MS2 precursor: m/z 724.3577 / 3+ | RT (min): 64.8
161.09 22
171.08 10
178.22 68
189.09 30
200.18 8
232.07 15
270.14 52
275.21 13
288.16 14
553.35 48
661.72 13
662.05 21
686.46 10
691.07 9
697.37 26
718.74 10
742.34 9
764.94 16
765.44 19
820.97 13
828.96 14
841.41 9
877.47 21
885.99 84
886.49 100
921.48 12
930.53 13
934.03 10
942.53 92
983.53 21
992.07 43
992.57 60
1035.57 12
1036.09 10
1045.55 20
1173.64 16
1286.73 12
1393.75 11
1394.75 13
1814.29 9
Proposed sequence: AC(cam)VFGNEPK(gg)ASDEVPLAPR, tentative, 60%
Neutral mass: 2170.051 Da
Peaks accounted for: 232.07 [b2] | 553.35 [y5] | 697.37 [y12^2] | 983.53 [y9] | 1393.75 [y12] | 1394.75 [y12 isotope]

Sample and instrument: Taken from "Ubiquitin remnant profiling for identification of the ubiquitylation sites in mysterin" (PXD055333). Biological source: Homo sapiens. Recorded for this sample: strain: HEK293T; material: cells; genotype: mysterin RING finger and ATPase mutant (H4014N/K2426A/K2775A) overexpression; extract: K-ε-GG ubiquitin remnant peptide enrichment. enzyme=trypsin. Precursors were fragmented using HCD; instrument: Orbitrap Fusion Lumos.